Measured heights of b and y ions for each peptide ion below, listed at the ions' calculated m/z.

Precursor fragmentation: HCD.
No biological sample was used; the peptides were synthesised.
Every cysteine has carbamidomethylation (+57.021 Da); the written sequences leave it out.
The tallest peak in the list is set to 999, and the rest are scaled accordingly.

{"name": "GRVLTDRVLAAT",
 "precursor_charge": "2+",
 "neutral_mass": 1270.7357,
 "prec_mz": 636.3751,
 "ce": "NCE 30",
 "Mz": [120.066, 191.103, 214.130, 313.198, 399.733, 449.267, 505.809, 527.330, 541.327, 576.846, 607.864, 630.393, 642.357, 846.468, 959.552, 1058.620],
 "rel": [445, 217, 217, 72, 253, 156, 180, 120, 349, 710, 132, 831, 999, 132, 156, 409],
 "ion": ["y1", "y2", "b2", "b3", "b7^2+", "b8^2+", "b9^2+", "b5", "b10^2+", "b11^2+", "y11^2+", "y6", "b6", "y8", "y9", "y10"]}

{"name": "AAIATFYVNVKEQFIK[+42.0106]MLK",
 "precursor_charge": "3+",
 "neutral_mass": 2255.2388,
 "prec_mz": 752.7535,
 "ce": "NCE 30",
 "Mz": [143.081, 147.113, 256.166, 327.203, 391.237, 561.343, 603.849, 710.405, 759.939, 841.471, 848.459, 915.005, 949.554, 965.529, 999.032, 1001.048, 1057.590, 1078.597, 1206.692, 1419.803, 1518.871],
 "rel": [180, 190, 529, 80, 100, 210, 50, 330, 300, 569, 60, 589, 90, 779, 150, 999, 150, 260, 350, 80, 50],
 "ion": ["b2", "y1", "b3", "b4", "y3", "y4", "y9^2+", "y11^2+", "y12^2+", "y13^2+", "b15^2+", "y14^2+", "y7", "y15^2+", "b17^2+", "y16^2+", "y17^2+", "y8", "y9", "y11", "y12"]}

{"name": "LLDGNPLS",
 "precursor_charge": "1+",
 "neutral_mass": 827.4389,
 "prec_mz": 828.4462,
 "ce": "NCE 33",
 "Mz": [219.134, 227.175, 316.187, 342.202, 399.224, 430.230, 513.267, 610.320, 715.362, 723.404],
 "rel": [90, 210, 999, 120, 50, 50, 260, 160, 20, 60],
 "ion": ["y2", "b2", "y3", "b3", "b4", "y4", "b5", "b6", "y7", "b7"]}

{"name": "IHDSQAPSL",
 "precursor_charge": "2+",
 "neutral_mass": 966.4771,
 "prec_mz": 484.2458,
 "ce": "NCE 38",
 "Mz": [110.071, 132.102, 219.134, 251.150, 291.138, 316.187, 366.177, 453.209, 581.268, 652.305, 836.390],
 "rel": [380, 410, 370, 939, 60, 849, 539, 250, 619, 999, 80],
 "ion": ["Imm-H", "y1", "y2", "b2", "b5^2+", "y3", "b3", "b4", "b5", "b6", "b8"]}

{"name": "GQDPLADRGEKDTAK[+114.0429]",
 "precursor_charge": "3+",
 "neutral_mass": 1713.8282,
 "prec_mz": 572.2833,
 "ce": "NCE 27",
 "Mz": [186.087, 301.114, 509.767, 567.281, 602.799, 659.341, 692.329, 707.868, 765.381],
 "rel": [180, 90, 20, 40, 90, 80, 10, 999, 719],
 "ion": ["b2", "b3", "y8^2+", "y9^2+", "y10^2+", "y11^2+", "b13^2+", "y12^2+", "y13^2+"]}

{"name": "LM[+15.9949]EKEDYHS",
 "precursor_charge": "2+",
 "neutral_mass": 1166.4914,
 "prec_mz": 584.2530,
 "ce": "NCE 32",
 "Mz": [106.050, 243.109, 261.127, 381.671, 390.169, 406.172, 454.193, 521.199, 527.711, 531.732, 647.307, 650.242, 762.334, 778.337, 907.379, 925.397, 1054.415],
 "rel": [60, 649, 539, 80, 270, 699, 110, 200, 609, 250, 100, 470, 430, 539, 999, 440, 100],
 "ion": ["y1", "y2", "b2", "b6^2+", "b3", "y3", "y7^2+", "y4", "y8^2+", "b8^2+", "b5", "y5", "b6", "y6", "y7", "b7", "y8"]}

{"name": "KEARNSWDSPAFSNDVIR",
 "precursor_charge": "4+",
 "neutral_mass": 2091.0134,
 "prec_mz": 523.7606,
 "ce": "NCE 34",
 "Mz": [175.119, 288.203, 343.683, 352.190, 387.271, 425.725, 436.722, 494.236, 502.298, 537.752, 586.278, 599.326, 616.341, 621.797, 686.358, 695.331, 703.373, 804.376, 850.442, 853.382, 872.437, 921.479, 987.464, 1074.496],
 "rel": [819, 470, 30, 50, 559, 30, 50, 400, 589, 999, 270, 230, 589, 949, 340, 170, 859, 60, 240, 30, 60, 50, 80, 100],
 "ion": ["y1", "y2", "b6^2+", "y6^2+", "y3", "y7^2+", "b7^2+", "b8^2+", "y4", "b9^2+", "b10^2+", "b5", "y5", "b11^2+", "b6", "b12^2+", "y6", "y14^2+", "y7", "b15^2+", "b7", "y8", "b8", "b9"]}

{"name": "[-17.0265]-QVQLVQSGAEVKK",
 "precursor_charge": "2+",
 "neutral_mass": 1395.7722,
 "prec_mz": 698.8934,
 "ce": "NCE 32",
 "Mz": [147.113, 211.108, 275.208, 339.166, 374.276, 452.250, 473.272, 503.319, 529.814, 551.319, 574.356, 593.843, 631.377, 718.409, 846.468, 945.536, 1058.620],
 "rel": [50, 70, 80, 999, 50, 350, 20, 20, 20, 80, 10, 10, 70, 180, 230, 190, 60],
 "ion": ["y1", "b2", "y2", "b3", "y3", "b4", "y9^2+", "y4", "y10^2+", "b5", "y5", "y11^2+", "y6", "y7", "y8", "y9", "y10"]}

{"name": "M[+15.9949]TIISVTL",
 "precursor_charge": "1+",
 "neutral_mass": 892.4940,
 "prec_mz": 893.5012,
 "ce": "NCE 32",
 "Mz": [233.150, 249.090, 332.218, 362.174, 475.258, 532.334, 562.291, 661.359, 762.407],
 "rel": [70, 809, 20, 999, 200, 20, 70, 30, 20],
 "ion": ["y2", "b2", "y3", "b3", "b4", "y5", "b5", "b6", "b7"]}

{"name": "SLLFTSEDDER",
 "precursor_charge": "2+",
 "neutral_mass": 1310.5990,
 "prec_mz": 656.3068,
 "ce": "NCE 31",
 "Mz": [175.119, 201.123, 304.162, 314.207, 419.188, 426.173, 461.276, 499.707, 534.215, 556.249, 562.324, 663.258, 750.290, 851.338, 998.406, 1111.490],
 "rel": [130, 899, 380, 420, 80, 20, 30, 20, 90, 10, 20, 120, 509, 999, 979, 400],
 "ion": ["y1", "b2", "y2", "b3", "y3", "y7^2+", "b4", "y8^2+", "y4", "y9^2+", "b5", "y5", "y6", "y7", "y8", "y9"]}

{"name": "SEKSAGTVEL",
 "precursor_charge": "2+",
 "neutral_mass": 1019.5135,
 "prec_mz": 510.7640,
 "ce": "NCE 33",
 "Mz": [132.102, 217.082, 261.145, 331.161, 345.177, 360.213, 380.695, 432.209, 503.246, 560.267, 661.315, 760.384, 804.446, 889.426],
 "rel": [999, 163, 224, 61, 82, 20, 20, 122, 143, 122, 836, 550, 326, 265],
 "ion": ["y1", "b2", "y2", "b7^2+", "b3", "y3", "b8^2+", "b4", "b5", "b6", "b7", "b8", "y8", "b9"]}